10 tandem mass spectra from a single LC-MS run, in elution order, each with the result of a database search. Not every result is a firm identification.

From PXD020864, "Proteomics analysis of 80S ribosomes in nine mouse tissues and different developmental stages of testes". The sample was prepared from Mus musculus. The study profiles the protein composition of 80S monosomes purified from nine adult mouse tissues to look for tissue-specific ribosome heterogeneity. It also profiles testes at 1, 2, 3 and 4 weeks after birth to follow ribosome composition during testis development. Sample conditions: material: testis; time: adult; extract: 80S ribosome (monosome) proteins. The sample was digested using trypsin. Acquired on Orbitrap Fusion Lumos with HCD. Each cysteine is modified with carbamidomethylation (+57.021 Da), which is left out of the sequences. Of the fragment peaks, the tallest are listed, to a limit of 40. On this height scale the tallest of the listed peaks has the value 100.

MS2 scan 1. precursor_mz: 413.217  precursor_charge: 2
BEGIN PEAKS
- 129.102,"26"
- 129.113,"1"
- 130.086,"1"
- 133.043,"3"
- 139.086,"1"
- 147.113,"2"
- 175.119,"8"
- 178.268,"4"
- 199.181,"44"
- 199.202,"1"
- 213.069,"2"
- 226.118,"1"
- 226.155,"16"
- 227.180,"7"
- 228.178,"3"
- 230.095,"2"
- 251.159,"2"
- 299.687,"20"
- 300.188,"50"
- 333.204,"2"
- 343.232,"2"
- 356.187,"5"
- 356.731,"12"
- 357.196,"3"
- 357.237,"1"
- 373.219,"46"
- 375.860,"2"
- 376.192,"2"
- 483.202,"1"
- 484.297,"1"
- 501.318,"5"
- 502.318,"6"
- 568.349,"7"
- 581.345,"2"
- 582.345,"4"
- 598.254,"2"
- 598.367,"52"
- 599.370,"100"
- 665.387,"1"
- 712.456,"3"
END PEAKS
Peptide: CPPGAPVK
Assignment confidence: toss-up
Neutral mass: 824.419 Da
Annotation: 129.102 is y1-H2O, 130.086 is y1-NH3, 133.043 is a1, 147.113 is y1, 230.095 is a2, 333.204 is y7++, 343.232 is y3, 483.202 is b5, 568.349 is y6, 665.387 is y7

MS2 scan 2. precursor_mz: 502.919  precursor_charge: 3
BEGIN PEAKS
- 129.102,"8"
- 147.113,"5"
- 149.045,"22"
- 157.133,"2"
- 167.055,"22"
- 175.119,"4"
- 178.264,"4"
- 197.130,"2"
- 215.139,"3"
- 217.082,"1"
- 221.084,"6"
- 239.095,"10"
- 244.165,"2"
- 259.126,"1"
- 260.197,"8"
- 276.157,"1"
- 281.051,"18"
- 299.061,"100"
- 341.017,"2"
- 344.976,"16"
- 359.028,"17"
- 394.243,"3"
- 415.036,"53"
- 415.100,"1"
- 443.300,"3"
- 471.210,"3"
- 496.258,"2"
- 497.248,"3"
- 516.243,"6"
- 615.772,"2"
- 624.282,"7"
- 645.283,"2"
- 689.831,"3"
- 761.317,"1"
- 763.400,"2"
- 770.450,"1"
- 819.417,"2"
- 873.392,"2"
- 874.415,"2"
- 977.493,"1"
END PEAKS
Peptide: KGSQDEVEKMDLK
Assignment confidence: very likely
Elemental formula: C62H107N17O24S | Matched intensity: 14% | Cleavages seen: 7 of 12 | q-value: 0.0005 | Neutral mass: 1505.735 Da | Order not shown by the fragments: G2-D5, K9-D11
Annotation: 129.102 is y1-H2O, 147.113 is y1, 260.197 is y2, 496.258 is y8++, 497.248 is prec-NH3+++, 516.243 is b5, 615.772 is b11-NH3++, 624.282 is b11++, 645.283 is b6, 689.831 is y12++, 763.400 is y6, 873.392 is b8

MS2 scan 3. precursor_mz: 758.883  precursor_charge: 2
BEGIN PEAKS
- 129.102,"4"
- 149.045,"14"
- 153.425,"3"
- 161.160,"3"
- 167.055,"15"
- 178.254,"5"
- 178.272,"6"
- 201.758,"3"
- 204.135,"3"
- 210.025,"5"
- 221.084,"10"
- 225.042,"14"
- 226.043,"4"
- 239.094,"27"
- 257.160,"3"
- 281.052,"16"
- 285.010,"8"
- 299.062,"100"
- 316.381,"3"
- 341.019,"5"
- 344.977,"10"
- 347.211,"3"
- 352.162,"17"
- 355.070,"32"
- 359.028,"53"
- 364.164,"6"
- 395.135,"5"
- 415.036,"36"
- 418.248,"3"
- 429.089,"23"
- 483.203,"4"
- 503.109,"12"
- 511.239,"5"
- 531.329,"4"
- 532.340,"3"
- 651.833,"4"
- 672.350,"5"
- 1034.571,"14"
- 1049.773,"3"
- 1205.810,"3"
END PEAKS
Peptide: DVHMPKHPELADK
Assignment confidence: very likely
Elemental formula: C66H105N19O20S | Matched intensity: 10% | Cleavages seen: 4 of 12 | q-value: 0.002 | Neutral mass: 1515.751 Da | Order not shown by the fragments: D1-V2, P5-H7, P8-K13
Annotation: 129.102 is y1-H2O, 352.162 is b3, 483.203 is b4, 651.833 is y11++, 672.350 is y6, 1034.571 is y9

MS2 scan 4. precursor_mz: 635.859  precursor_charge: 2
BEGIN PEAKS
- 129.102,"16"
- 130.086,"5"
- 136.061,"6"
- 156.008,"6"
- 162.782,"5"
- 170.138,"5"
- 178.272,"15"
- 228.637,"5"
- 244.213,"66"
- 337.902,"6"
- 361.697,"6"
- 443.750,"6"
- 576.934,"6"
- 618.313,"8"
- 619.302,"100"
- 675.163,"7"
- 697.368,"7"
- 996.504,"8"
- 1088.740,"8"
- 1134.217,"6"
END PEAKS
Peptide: none found
Neutral mass: 1269.703 Da

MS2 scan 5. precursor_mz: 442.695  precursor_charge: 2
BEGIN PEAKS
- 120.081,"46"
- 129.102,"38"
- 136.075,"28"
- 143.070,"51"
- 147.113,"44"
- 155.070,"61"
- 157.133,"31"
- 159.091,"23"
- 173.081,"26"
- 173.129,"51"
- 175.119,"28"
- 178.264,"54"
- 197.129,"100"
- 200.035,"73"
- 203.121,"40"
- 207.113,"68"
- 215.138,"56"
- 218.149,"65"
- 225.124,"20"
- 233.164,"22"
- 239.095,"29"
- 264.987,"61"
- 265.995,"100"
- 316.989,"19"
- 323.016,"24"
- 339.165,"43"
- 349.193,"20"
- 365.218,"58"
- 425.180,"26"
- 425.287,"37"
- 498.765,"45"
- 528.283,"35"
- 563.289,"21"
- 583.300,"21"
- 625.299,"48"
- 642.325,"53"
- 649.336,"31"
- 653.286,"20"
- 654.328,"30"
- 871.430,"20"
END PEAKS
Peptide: unassigned
Neutral mass: 883.375 Da

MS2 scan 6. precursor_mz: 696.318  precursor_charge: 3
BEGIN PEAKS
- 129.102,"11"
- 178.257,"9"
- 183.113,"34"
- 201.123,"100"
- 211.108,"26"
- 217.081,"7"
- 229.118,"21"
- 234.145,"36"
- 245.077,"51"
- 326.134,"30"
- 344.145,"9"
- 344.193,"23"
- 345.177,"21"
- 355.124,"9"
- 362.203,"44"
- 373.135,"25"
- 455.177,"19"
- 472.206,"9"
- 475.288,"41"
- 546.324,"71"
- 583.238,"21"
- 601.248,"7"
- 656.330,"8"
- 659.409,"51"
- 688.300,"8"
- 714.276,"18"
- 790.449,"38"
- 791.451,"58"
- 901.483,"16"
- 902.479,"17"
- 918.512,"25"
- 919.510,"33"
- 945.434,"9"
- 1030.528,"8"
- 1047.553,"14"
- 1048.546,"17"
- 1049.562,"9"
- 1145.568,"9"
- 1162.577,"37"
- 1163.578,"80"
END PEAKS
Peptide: unidentified
Neutral mass: 2085.932 Da
Several fragments fit a peptide of similar m/z: EVDEQMLAIQSK (2+, m/z 695.85): 229.118 is b2, 234.145 is y2, 344.145 is b3, 362.203 is y3, 475.288 is y4, 546.324 is y5, 601.248 is b5, 659.409 is y6, 790.449 is y7, 918.512 is y8, 1047.553 is y9, 1162.577 is y10

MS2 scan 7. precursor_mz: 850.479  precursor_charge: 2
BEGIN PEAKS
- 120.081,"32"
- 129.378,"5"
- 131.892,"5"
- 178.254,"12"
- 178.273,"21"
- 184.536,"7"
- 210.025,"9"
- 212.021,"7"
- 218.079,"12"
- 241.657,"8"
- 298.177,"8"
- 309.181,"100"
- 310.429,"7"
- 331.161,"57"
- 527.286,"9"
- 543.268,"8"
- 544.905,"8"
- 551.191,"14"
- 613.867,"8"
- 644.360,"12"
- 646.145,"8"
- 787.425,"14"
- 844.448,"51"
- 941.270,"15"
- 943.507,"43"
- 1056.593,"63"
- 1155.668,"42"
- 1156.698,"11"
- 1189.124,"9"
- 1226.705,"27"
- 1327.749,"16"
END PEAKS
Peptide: LGTTTAVIVGHYQLAR
Assignment confidence: very likely
Elemental formula: C76H126N22O22 | Matched intensity: 43% | Cleavages seen: 7 of 15 | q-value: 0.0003 | Neutral mass: 1698.943 Da | Order not shown by the fragments: L1-T4, H11-R16
Annotation: 527.286 is b6-H2O, 644.360 is b7, 787.425 is y6, 844.448 is y7, 943.507 is y8, 1056.593 is y9, 1155.668 is y10, 1226.705 is y11, 1327.749 is y12

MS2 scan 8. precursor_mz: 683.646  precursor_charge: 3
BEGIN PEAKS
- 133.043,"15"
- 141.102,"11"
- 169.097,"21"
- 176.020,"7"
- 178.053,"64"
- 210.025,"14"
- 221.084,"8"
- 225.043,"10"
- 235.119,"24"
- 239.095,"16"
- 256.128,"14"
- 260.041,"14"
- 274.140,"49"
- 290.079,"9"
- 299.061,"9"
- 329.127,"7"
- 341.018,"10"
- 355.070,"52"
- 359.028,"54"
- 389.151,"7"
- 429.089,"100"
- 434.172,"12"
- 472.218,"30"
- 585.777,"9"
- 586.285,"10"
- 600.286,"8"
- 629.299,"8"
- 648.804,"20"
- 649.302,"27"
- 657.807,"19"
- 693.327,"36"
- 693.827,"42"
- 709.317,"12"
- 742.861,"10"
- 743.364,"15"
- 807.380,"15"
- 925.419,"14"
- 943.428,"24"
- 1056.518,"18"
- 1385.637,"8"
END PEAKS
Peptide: HPHDIIDDINSWCSGVPS
Assignment confidence: very likely
Elemental formula: C88H129N25O30S | Matched intensity: 18% | Cleavages seen: 6 of 17 | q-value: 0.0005 | Neutral mass: 2047.916 Da | Order not shown by the fragments: H1-P2, H3-I5, I6-D8, W12-S18
Annotation: 133.043 is C(cam) immonium, 235.119 is b2, 472.218 is b8++, 585.777 is b10++, 600.286 is b5, 629.299 is b11++, 925.419 is b8-H2O, 943.428 is b8, 1056.518 is b9

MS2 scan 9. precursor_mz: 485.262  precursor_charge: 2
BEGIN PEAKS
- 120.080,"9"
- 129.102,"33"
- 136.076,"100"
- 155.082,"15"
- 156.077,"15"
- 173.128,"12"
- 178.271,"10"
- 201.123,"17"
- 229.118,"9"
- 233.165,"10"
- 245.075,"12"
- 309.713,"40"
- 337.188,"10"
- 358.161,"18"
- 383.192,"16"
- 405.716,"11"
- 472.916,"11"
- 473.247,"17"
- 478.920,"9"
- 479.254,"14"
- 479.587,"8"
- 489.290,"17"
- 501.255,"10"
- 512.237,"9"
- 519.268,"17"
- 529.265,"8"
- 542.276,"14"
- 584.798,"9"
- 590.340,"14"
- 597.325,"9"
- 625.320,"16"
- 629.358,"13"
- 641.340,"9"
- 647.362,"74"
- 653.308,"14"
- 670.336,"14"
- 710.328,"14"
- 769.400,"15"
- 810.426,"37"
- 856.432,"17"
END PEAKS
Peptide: LSVQCLLH
Assignment confidence: near certain
Elemental formula: C42H72N12O12S | Matched intensity: 16% | Cleavages seen: 5 of 7 | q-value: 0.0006 | Neutral mass: 968.509 Da | Order not shown by the fragments: C5-L7
Annotation: 156.077 is y1, 173.128 is a2, 201.123 is b2, 542.276 is y4, 653.308 is y5-NH3, 670.336 is y5, 769.400 is y6, 856.432 is y7

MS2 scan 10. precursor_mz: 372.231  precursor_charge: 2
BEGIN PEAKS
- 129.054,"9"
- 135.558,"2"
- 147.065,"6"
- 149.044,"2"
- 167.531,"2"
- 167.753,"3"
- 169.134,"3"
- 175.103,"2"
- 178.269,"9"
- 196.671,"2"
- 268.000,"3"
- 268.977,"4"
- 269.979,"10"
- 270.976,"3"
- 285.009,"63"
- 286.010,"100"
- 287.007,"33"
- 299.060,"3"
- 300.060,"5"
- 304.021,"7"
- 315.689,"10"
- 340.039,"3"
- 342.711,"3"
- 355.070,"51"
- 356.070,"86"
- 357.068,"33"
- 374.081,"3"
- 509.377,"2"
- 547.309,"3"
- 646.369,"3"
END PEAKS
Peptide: no reliable match
Neutral mass: 742.447 Da